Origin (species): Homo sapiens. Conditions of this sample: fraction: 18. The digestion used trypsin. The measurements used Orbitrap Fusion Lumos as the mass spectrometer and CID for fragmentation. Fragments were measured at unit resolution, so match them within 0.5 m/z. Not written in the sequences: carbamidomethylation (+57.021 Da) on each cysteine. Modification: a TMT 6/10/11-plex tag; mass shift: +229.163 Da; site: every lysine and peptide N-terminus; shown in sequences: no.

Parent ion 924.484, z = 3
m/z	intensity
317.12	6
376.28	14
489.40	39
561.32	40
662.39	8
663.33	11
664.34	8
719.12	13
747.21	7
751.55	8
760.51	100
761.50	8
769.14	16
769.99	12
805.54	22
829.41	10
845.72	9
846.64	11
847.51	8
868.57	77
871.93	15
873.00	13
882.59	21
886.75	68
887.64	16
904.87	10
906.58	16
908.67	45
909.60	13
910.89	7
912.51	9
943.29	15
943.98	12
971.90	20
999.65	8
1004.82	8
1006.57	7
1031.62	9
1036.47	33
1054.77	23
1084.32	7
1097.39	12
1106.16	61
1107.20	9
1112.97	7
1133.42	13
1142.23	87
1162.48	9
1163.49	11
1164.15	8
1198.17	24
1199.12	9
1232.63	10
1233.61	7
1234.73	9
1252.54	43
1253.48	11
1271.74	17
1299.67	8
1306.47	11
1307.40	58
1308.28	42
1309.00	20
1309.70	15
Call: SEDAMTGDTDKYLGPQDLK
Reliability: 99%
Chemical formula: C111[13C]12H198N25[15N]3O41S
Cleavages seen: 10 of 18
Neutral mass: 2770.430 Da
Residues whose order the peaks leave open: A4-D8, T9-D10, L13-G14, P15-D17
Matched peaks:
- 317.12: b1+
- 376.28: y1+
- 489.40: y2+
- 561.32: b3+
- 751.55: y9-H2O++
- 760.51: y9++
- 805.54: b11++
- 829.41: y5+
- 868.57: y11++
- 886.75: y6+ or b12++
- 971.90: b14++
- 999.65: y7+
- 1036.47: b8+
- 1106.16: y16++
- 1142.23: b17++
- 1163.49: y17++
- 1252.54: b10+
- 1253.48: b10+ 13C